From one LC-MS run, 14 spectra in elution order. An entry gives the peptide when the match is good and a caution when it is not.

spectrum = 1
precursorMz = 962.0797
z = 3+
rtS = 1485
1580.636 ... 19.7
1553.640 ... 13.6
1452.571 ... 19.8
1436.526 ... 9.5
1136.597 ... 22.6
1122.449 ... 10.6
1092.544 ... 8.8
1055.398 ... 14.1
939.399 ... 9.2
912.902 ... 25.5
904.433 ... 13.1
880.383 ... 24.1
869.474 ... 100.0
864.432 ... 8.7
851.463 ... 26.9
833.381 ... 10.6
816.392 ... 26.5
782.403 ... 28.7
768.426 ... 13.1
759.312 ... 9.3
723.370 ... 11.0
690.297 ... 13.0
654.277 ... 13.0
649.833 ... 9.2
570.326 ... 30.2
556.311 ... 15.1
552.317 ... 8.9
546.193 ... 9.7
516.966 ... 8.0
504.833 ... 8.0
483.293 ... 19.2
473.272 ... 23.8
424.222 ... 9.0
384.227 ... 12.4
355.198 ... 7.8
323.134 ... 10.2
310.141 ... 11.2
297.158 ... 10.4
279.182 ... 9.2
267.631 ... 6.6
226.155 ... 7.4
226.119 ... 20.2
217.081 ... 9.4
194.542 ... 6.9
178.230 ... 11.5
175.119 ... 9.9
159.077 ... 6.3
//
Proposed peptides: {"ETVRSEMC(+57.02)ENSEQPQAQPET(+79.97)PTQK": "probable, 90%"}
Ions assigned: 782.403: y7-H3PO4, 880.383: y7, 473.272: y4, 1452.571: b12, 1580.636: b13, 556.311: y5-H3PO4, 654.277: y5, 1122.449: b9, 833.381: b7, 297.158: internal PQA

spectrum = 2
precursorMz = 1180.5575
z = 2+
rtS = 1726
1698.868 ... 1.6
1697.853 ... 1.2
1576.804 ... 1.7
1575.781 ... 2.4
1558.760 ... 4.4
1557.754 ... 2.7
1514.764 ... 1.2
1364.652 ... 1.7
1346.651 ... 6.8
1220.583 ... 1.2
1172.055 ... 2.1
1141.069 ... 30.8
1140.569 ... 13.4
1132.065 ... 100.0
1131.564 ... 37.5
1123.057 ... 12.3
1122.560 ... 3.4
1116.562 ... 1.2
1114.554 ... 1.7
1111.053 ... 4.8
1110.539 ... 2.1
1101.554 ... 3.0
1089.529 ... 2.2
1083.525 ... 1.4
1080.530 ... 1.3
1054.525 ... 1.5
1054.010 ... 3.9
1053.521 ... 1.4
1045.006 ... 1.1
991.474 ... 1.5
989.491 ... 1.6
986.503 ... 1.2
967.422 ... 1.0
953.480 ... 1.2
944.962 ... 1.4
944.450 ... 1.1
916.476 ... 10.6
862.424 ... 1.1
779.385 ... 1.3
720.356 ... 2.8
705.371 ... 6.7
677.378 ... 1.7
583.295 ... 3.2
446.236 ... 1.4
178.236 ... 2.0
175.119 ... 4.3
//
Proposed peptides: {"LSYAGGRPPSYAGS(+79.97)PVHHAAER": "probable, 85%", "other": "unlikely, 15%"}
Ions assigned: 1131.564: p-H3PO4 2+, 916.476: y8, 1346.651: b14-H3PO4, 705.371: b7, 1558.760: y15-H3PO4 iso1, 175.119: y1, 583.295: y5, 720.356: y6, 1557.754: y15-H3PO4, 446.236: y4, 779.385: y15-H3PO4 2+, 986.503: b10

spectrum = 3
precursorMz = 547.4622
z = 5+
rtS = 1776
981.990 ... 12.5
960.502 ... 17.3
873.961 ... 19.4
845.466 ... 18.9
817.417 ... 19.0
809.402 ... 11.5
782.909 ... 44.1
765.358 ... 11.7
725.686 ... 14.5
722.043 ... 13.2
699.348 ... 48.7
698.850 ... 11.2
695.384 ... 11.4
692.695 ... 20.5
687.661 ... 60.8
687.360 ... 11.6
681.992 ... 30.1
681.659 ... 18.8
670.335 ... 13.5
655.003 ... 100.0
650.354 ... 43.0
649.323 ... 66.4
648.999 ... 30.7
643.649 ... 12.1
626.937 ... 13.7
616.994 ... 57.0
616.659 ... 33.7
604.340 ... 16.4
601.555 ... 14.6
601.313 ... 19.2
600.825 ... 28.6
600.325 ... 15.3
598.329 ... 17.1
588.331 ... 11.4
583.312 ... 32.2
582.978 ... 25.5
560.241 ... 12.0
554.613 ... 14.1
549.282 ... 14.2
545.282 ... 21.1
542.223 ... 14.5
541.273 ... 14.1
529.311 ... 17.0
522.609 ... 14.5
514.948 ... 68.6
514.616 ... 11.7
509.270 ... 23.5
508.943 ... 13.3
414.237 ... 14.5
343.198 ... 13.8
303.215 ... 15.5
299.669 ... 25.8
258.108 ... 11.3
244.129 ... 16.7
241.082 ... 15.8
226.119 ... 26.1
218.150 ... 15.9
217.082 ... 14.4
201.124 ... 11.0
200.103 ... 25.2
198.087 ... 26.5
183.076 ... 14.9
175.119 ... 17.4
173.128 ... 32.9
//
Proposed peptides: {"GSAQESLDTIS(+79.97)PKNQHDEKELQAK": "confident, 98%"}
Ions assigned: 649.323: y16 3+, 687.661: y17 3+, 782.909: y13 2+, 198.087: b3-H2O, 873.961: y15-H3PO4 2+, 817.417: y14-H3PO4 2+, 845.466: y7, 960.502: y8, 218.150: y2, 542.223: b6-H2O, 414.237: y7-H2O 2+, 549.282: y9 2+, 670.335: y11 2+, 981.990: y17-H3PO4 2+, 560.241: b6, 588.331: y5, 201.124: y2-NH3

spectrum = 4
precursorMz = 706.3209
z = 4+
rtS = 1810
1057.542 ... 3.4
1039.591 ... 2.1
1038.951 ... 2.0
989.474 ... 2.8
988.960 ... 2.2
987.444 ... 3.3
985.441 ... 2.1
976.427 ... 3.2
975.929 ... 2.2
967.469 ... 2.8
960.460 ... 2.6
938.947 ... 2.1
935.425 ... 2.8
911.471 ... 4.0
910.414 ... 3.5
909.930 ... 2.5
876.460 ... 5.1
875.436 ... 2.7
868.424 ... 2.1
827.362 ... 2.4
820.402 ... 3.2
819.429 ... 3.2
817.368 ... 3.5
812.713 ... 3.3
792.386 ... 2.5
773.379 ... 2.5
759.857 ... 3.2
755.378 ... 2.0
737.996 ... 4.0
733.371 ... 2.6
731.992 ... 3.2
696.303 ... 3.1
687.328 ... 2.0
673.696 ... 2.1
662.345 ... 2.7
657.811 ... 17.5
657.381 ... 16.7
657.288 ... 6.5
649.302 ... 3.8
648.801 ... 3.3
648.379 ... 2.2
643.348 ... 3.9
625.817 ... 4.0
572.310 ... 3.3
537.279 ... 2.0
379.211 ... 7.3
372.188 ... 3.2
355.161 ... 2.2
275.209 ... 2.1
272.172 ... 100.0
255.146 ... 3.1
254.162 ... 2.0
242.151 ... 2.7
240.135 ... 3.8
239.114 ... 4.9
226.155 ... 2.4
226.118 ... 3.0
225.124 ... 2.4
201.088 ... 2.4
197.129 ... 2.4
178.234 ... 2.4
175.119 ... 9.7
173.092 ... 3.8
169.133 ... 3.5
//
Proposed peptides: {"LQHTGPADDGATRS(+79.97)PS(+79.97)IDSIQKDPR": "possible, 40%", "LQHTGPADDGAT(+79.97)RS(+79.97)PSIDSIQKDPR": "unlikely, 20%", "LQHTGPADDGATRS(+79.97)PSIDS(+79.97)IQKDPR": "unlikely, 15%", "LQHTGPADDGAT(+79.97)RSPS(+79.97)IDSIQKDPR": "unlikely, 5%", "other": "unlikely, 20%"}
Localization is not certain.
Ions assigned under the best match: 272.172: y2, 175.119: y1, 379.211: b3, 239.114: internal HT, 643.348: y5, 173.092: internal AT, 372.188: internal QKD, 820.402: b8, 255.146: y2-NH3, 226.118: internal GPA, 935.425: b9, 242.151: b2, 225.124: b2-NH3, 827.362: b16-H3PO4 2+, 254.162: y2-H2O, 537.279: b5

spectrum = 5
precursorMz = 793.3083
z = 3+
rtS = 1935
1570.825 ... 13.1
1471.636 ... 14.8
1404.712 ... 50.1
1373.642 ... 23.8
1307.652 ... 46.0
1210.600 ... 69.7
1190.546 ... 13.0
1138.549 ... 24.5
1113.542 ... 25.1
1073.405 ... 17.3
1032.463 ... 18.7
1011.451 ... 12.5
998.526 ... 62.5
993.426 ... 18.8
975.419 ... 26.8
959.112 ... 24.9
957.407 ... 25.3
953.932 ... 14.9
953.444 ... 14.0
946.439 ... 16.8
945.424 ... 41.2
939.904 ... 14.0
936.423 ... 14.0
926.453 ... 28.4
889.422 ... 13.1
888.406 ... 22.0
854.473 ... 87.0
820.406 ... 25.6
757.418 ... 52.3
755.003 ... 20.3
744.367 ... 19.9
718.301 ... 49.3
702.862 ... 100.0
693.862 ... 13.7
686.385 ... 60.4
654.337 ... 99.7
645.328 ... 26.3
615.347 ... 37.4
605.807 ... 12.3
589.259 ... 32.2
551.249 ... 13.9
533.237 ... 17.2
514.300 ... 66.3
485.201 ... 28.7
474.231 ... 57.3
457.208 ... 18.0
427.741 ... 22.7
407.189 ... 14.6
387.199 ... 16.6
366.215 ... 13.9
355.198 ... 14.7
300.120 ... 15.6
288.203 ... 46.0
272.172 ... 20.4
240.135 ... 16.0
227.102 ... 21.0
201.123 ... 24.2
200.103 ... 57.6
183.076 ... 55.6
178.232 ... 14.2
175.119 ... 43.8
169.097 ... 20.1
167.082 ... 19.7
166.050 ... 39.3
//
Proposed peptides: {"DLKGPS(+79.97)S(+79.97)QEDESGGLEDSPDR": "probable, 85%", "other": "unlikely, 15%"}
Ions assigned: 474.231: y4, 718.301: y6, 175.119: y1, 945.424: y9, 589.259: y5, 201.123: a2, 888.406: y8, 1032.463: y10, 457.208: y4-NH3, 387.199: y3, 407.189: y7-H2O 2+

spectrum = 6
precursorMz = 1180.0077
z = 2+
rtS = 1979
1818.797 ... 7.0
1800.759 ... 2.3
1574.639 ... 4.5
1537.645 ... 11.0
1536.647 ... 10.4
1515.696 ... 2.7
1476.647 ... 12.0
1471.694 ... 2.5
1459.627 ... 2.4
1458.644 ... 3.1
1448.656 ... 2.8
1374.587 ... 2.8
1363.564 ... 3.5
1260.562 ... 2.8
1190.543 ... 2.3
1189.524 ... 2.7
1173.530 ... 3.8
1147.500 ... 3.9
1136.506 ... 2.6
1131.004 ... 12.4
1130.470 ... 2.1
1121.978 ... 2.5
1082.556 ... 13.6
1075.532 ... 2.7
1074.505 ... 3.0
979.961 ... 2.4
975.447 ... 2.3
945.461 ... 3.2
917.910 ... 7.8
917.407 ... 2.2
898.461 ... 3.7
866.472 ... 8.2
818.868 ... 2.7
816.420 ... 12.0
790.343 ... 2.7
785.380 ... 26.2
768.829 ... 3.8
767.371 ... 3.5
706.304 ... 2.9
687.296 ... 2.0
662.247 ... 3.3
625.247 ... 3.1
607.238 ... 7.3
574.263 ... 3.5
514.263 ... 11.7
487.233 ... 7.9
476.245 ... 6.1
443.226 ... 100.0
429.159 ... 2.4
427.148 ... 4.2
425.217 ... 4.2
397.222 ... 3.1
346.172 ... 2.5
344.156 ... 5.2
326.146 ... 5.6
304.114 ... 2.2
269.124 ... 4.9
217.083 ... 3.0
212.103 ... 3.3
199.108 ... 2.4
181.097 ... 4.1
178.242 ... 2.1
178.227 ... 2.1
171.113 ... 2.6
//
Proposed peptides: {"SESPTC(+57.02)KS(+79.97)C(+57.02)KSELPSSAPGGGGV": "possible, 55%", "SESPTC(+57.02)KSC(+57.02)KS(+79.97)ELPSSAPGGGGV": "possible, 45%"}
Localization is not certain.
Ions assigned under the best match: 443.226: y6, 785.380: y10, 1131.004: p-H3PO4 2+, 1476.647: b13-H3PO4, 514.263: y7, 487.233: internal PTC(+57.02)K, 1818.797: b17-H3PO4, 326.146: internal PGGGG, 269.124: internal PGGG, 1574.639: b13, 181.097: internal PT-H2O, 1147.500: b10-H3PO4, 898.461: y11, 1363.564: b12-H3PO4, 767.371: y10-H2O, 212.103: internal PGG, 662.247: b6, 217.083: b2, 790.343: b7, 171.113: internal PT-CO, 346.172: y5, 1471.694: y16-H3PO4, 199.108: internal PT, 304.114: b3

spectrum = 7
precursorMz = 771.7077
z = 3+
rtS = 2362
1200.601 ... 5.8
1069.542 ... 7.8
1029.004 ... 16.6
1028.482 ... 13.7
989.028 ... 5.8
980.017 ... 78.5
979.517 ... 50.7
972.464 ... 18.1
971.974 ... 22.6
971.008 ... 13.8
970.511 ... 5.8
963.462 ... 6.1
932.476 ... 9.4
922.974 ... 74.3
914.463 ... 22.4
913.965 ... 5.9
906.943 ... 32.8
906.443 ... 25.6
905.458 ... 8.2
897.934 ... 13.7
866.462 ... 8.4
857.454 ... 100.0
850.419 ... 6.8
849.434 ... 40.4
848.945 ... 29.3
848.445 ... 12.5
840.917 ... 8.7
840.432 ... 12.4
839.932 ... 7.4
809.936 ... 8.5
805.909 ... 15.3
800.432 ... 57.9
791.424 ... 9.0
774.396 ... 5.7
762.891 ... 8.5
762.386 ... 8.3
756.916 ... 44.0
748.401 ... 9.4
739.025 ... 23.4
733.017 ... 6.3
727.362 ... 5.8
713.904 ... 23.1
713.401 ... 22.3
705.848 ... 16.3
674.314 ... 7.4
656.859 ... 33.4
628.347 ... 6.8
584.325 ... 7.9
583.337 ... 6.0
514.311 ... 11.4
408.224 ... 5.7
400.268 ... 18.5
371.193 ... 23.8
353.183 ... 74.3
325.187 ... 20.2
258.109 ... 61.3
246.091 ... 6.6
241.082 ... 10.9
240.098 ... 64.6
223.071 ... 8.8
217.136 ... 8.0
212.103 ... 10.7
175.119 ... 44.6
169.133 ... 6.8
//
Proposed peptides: {"EQLMNSSLGSGTASLRS(+79.97)NPKR": "possible, 55%", "EQLMNSSLGS(+79.97)GTASLRSNPKR": "unlikely, 20%", "EQLMNSSLGSGTAS(+79.97)LRSNPKR": "unlikely, 10%", "EQLMNSSLGSGT(+79.97)ASLRSNPKR": "unlikely, 5%"}
Localization is not certain.
Ions assigned under the best match: 857.454: y17-H3PO4 2+, 980.017: y19-H3PO4 2+ iso1, 353.183: b3-H2O, 922.974: y18-H3PO4 2+, 240.098: b2-H2O, 258.109: b2, 800.432: y16-H3PO4 2+, 979.517: y19-H3PO4 2+, 175.119: y1, 756.916: y15-H3PO4 2+, 656.859: y13-H3PO4 2+, 906.943: y17 2+ iso1, 906.443: y17 2+, 371.193: b3, 713.904: y14-H3PO4 2+ iso1, 971.974: y18 2+, 713.401: y14-H3PO4 2+, 400.268: y3, 705.848: y13 2+, 805.909: y15 2+, 897.934: y17-NH3 2+, 514.311: y4, 241.082: b2-NH3, 212.103: internal NP, 932.476: y7-H2O, 840.917: y16-NH3 2+, 762.891: y14 2+ iso1, 762.386: y14 2+, 628.347: y12-H3PO4 2+, 246.091: internal MN, 963.462: y18-NH3 2+, 583.337: y5-H3PO4

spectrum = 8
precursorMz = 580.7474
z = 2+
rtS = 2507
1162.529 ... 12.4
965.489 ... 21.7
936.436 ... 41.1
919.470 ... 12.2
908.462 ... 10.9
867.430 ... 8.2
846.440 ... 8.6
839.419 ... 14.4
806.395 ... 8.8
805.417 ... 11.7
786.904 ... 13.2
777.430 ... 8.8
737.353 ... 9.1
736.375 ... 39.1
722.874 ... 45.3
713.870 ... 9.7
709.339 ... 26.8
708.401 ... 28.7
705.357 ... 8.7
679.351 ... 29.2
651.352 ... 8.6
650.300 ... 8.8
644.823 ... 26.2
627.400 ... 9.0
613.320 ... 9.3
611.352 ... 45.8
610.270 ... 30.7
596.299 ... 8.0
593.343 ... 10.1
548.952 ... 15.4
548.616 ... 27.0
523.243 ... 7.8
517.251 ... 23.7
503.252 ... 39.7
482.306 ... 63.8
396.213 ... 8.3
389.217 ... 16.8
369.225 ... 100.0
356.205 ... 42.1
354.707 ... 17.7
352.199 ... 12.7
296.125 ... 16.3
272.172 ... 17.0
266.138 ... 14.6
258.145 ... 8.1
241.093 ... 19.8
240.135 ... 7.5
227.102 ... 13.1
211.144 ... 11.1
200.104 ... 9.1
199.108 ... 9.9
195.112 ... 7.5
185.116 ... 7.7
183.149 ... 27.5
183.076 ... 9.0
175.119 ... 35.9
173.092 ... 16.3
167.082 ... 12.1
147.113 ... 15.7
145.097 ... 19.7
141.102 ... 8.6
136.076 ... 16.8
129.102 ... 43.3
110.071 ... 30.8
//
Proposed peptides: {"NGS(+79.97)IVSMNMK": "probable, 90%"}
Ions assigned: 129.102: y1-H2O, 610.270: y5, 709.339: y6, 241.093: b3-H3PO4, 147.113: y1, 523.243: y4

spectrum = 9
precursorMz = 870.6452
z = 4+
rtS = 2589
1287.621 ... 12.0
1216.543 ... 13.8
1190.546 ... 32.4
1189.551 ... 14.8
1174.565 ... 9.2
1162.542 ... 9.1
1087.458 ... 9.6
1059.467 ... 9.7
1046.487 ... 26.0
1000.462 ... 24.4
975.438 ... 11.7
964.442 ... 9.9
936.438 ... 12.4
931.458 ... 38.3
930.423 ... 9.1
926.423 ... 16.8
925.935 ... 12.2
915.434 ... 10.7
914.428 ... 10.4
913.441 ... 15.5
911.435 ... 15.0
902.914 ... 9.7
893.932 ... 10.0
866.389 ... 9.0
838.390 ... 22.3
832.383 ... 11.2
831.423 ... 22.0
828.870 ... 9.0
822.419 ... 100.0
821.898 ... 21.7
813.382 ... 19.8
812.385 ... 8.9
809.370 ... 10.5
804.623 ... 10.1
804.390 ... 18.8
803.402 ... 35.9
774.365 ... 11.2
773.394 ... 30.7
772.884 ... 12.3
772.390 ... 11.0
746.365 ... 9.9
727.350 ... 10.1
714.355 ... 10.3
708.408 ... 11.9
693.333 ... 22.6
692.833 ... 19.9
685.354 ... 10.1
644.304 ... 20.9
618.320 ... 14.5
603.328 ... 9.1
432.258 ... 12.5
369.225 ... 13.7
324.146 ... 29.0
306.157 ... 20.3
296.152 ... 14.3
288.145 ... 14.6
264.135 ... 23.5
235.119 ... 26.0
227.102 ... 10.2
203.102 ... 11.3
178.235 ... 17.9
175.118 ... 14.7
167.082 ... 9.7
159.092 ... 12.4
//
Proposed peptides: {"APHWTSASLTEAAAHPHS(+79.97)PEM(+15.99)KDQGGAGEGLSR": "likely, 80%", "other": "unlikely, 20%"}
Ions assigned: 931.458: y10, 803.402: y9, 1046.487: y11, 838.390: b8, 306.157: b3, 913.441: y10-H2O, 175.118: y1, 288.145: b3-H2O, 618.320: y6, 432.258: y4, 159.092: imm W, 925.935: y18-H3PO4 2+, 774.365: y15 2+, 915.434: y10-NH3 iso1, 914.428: y10-NH3, 1174.565: y12, 866.389: p-NH3 4+

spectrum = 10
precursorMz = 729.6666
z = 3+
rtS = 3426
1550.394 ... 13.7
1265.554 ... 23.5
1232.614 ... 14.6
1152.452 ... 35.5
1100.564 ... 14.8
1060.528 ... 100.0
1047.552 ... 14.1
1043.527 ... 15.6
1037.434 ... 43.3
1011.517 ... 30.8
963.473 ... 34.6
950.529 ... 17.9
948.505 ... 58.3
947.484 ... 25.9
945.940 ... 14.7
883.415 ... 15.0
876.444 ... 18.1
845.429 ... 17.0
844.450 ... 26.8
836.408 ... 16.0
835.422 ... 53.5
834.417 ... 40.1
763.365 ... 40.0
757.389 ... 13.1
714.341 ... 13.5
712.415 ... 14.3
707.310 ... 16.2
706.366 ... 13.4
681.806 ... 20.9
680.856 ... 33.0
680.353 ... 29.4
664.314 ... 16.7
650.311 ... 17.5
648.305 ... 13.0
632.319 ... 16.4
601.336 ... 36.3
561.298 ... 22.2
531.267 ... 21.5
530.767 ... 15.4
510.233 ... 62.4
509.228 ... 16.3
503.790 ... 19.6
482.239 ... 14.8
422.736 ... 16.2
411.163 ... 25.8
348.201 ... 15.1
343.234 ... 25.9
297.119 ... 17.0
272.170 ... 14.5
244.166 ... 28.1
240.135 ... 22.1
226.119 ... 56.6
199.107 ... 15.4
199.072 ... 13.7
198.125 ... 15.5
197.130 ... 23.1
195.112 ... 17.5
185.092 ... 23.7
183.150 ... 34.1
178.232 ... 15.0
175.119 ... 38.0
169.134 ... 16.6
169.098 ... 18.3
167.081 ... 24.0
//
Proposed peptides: {"QGTGS(+79.97)LSESSIPSISDTSTPR": "unlikely, 35%", "QGTGSLS(+79.97)ESSIPSISDTSTPR": "unlikely, 20%", "QGT(+79.97)GSLSESSIPSISDTSTPR": "unlikely, 20%", "QGTGSLSESS(+79.97)IPSISDTSTPR": "unlikely, 10%", "other": "unlikely, 15%"}
Localization is not certain.
Ions assigned under the best match: 1060.528: y10, 763.365: y7, 175.119: y1, 963.473: y9, 561.298: y5, 876.444: y8, 530.767: y10 2+, 482.239: y9 2+, 272.170: y2

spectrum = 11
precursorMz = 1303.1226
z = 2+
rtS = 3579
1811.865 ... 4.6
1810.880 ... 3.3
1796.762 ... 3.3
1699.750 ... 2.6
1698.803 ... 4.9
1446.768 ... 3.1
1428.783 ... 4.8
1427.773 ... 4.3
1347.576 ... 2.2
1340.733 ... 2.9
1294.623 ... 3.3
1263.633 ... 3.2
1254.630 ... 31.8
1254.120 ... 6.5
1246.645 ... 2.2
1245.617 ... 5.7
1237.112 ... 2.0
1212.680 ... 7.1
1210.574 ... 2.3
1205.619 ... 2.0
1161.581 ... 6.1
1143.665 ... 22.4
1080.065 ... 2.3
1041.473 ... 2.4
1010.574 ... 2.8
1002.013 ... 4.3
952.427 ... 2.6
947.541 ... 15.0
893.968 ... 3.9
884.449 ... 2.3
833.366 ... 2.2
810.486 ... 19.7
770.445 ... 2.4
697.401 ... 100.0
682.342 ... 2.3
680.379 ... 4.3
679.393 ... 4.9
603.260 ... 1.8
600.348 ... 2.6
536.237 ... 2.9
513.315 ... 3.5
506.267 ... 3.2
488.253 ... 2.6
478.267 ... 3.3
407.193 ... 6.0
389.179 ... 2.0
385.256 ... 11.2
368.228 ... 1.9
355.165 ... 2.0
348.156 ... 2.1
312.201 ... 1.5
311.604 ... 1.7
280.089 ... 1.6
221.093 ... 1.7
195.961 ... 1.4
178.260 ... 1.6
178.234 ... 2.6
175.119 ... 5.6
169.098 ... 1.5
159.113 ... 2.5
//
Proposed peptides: {"SVYGVTDETQSQS(+79.97)PVHIPSQPIR": "probable, 95%"}
Ions assigned: 697.401: y6, 1143.665: y10, 810.486: y7, 947.541: y8, 385.256: y3, 1212.680: y11-H3PO4, 407.193: b4, 175.119: y1, 679.393: y6-H2O, 1428.783: y13-H3PO4 iso1, 680.379: y6-NH3, 1427.773: y13-H3PO4, 513.315: y4, 478.267: a5, 506.267: b5, 600.348: y5, 952.427: b9, 488.253: b5-H2O, 159.113: a2, 833.366: b8-H2O, 389.179: b4-H2O, 368.228: y3-NH3, 221.093: internal YG, 169.098: b2-H2O

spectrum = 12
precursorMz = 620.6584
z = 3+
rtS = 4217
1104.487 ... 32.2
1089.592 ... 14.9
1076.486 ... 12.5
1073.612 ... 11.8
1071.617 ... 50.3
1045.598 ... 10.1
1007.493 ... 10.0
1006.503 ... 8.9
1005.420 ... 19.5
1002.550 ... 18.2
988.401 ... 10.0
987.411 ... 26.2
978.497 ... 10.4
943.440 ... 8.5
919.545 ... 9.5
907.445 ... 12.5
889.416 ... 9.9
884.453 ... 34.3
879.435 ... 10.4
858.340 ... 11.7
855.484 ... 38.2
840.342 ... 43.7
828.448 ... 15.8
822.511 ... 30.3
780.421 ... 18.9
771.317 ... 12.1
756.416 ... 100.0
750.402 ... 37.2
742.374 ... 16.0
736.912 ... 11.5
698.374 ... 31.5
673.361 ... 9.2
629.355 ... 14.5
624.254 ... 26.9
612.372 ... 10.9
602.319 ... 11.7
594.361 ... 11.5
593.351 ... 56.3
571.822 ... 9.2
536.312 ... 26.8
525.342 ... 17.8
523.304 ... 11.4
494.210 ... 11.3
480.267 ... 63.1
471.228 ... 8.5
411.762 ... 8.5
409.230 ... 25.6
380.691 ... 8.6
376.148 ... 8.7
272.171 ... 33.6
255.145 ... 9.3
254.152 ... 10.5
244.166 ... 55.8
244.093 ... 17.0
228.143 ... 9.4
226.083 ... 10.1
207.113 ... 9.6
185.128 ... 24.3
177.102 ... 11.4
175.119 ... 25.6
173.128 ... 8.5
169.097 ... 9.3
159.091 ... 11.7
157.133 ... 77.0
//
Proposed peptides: {"ALSSGGSITS(+79.97)PPLSPALPK": "possible, 55%", "ALSSGGSIT(+79.97)SPPLSPALPK": "unlikely, 25%", "other": "unlikely, 20%"}
Localization is not certain.
Ions assigned under the best match: 157.133: a2, 244.166: y2, 822.511: y8, 185.128: b2, 525.342: y5, 742.374: y15-H2O 2+, 594.361: y6-H2O, 612.372: y6, 254.152: b3-H2O, 919.545: y9, 673.361: b8, 411.762: y8 2+

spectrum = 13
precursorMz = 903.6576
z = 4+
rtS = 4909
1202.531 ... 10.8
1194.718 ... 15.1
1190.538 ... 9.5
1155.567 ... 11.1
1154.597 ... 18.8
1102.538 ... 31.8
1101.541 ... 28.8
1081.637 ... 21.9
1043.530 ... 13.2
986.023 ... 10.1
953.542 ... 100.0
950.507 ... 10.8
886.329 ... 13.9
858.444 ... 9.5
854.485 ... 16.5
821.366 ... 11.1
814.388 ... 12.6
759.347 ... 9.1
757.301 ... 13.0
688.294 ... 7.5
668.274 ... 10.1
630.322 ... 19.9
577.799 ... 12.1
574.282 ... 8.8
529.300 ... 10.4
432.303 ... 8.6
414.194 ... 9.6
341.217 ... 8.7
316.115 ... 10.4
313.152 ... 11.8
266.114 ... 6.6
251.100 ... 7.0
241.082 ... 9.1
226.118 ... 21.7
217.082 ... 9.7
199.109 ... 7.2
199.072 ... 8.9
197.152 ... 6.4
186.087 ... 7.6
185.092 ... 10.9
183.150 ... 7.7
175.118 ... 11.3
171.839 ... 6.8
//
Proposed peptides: {"IS(+79.97)ENYSDKS(+79.97)DVENADESSSSILKPLISPAAER": "unlikely, 15%", "IS(+79.97)ENYS(+79.97)DKSDVENADESSSSILKPLISPAAER": "unlikely, 15%", "ISENYS(+79.97)DKS(+79.97)DVENADESSSSILKPLISPAAER": "unlikely, 10%", "IS(+79.97)ENY(+79.97)SDKSDVENADESSSSILKPLISPAAER": "unlikely, 5%", "other": "possible, 55%"}
Localization is not certain.
Ions assigned under the best match: 953.542: y9, 1081.637: y10, 630.322: y6, 1194.718: y11, 175.118: y1, 950.507: y18 2+, 316.115: internal ADE, 986.023: y19 2+

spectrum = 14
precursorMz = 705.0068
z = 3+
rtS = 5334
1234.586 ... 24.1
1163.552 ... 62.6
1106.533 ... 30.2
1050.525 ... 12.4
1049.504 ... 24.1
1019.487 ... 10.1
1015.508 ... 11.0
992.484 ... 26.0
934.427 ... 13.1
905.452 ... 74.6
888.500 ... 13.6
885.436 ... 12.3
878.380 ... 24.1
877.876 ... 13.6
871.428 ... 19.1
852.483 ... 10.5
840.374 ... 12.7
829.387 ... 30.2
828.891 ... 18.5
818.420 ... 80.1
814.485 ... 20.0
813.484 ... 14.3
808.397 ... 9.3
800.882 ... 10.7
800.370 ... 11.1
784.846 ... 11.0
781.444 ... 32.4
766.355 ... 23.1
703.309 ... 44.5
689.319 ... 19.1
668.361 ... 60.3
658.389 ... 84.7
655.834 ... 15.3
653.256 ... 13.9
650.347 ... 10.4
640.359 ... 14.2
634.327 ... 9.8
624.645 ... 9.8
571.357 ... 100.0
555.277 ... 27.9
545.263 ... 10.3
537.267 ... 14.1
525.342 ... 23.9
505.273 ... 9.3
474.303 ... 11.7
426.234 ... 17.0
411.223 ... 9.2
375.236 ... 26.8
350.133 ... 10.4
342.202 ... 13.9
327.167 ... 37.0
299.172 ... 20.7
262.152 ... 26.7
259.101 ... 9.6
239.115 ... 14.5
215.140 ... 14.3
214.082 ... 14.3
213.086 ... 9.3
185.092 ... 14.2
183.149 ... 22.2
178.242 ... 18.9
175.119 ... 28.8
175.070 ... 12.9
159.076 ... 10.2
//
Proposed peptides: {"SGS(+79.97)IVELLAGGGSSC(+57.02)SPVLSR": "possible, 60%", "S(+79.97)GSIVELLAGGGSSC(+57.02)SPVLSR": "possible, 40%"}
Localization is not certain.
Ions assigned under the best match: 571.357: y5, 658.389: y6, 818.420: y7, 905.452: y8, 1163.552: y12, 668.361: b7-H3PO4, 327.167: b4-H3PO4, 781.444: b8-H3PO4, 1106.533: y11, 175.119: y1, 555.277: b6-H3PO4, 375.236: y3, 262.152: y2, 992.484: y9, 1049.504: y10, 1234.586: y13, 299.172: internal LAGG, 426.234: b5-H3PO4, 214.082: b3-H3PO4, 185.092: internal SP, 342.202: internal IVE, 653.256: b6, 175.070: internal SS, 474.303: y4, 852.483: b9-H3PO4

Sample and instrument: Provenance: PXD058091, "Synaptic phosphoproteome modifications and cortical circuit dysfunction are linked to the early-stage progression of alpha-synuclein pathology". Origin (species): Mus musculus. Recorded for this sample: strain: C57; material: sensorimotor cortex homogenate; treatment: monomeric alpha-synuclein (control); time: 3 months post-injection; extract: phosphopeptide enrichment (PolyMAC). Protease: trypsin. Instrument = Orbitrap Fusion Lumos; fragmentation = HCD.